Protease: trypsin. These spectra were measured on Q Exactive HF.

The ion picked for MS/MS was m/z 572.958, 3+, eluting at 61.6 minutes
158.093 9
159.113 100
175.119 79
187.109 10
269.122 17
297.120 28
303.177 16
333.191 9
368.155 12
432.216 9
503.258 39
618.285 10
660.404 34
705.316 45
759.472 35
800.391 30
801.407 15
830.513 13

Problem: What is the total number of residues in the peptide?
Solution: It contains 15 residues.

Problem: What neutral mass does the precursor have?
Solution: The value is 1715.852 Da, the product of (m/z − 1.00728) and 3.

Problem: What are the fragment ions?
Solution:
175.119 y1
705.316 y6
503.258 y4
800.391 b7
303.177 y2
618.285 y5
158.093 y1-NH3
432.216 y3

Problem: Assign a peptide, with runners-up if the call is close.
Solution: LVTHAYDVLSDAEQR
Match confidence: highly likely
Next best: none

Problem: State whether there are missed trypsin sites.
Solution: Count: 0.

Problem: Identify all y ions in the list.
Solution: y1, y2, y3, y4, y5 and y6.